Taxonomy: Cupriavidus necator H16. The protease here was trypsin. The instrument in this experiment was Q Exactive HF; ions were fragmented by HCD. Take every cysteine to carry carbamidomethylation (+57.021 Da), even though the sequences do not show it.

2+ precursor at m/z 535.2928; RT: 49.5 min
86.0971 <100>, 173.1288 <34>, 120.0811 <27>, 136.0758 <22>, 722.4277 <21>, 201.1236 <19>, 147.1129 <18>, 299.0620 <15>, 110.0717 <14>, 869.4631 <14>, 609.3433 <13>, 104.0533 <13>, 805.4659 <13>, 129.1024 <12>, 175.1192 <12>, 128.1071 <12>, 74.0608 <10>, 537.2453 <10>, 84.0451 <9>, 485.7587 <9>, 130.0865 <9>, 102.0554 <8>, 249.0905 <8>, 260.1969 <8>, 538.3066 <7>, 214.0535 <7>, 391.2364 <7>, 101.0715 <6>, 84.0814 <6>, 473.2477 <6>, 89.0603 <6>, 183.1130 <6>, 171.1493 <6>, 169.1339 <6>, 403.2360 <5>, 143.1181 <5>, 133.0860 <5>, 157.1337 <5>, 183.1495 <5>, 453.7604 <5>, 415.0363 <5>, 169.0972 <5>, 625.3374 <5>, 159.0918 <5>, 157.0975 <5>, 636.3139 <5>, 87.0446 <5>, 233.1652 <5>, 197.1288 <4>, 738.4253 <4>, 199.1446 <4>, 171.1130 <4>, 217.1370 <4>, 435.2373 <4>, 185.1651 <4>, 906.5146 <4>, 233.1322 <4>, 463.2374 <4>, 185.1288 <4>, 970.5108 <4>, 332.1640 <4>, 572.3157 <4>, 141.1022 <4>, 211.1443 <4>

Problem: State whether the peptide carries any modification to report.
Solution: Yes, report oxidation on M3.

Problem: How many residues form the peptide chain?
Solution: 9 residues.

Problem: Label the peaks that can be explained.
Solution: 86.0971 immonium L/I, 173.1288 a2, 120.0811 immonium F, 722.4277 y6, 201.1236 b2, 147.1129 y1, 869.4631 y7, 609.3433 y5, 104.0533 immonium M, 805.4659 y7-CH4SO, 129.1024 y1-H2O, 74.0608 immonium T, 485.7587 y8++, 130.0865 y1-NH3, 249.0905 internal TM(ox), 260.1969 y2, 538.3066 y4, 391.2364 y3, 84.0814 immonium K-NH3, 183.1130 b2-H2O, 403.2360 y7-CH4SO++, 157.1337 internal LA-CO, 453.7604 y8-CH4SO++, 435.2373 y7++, 906.5146 y8-CH4SO, 463.2374 internal LAFM, 185.1288 internal LA, 970.5108 y8, 332.1640 internal M(ox)LA

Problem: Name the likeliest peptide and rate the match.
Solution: VTM(ox)LAFMIK 0.99

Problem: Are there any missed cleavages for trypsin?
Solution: None present.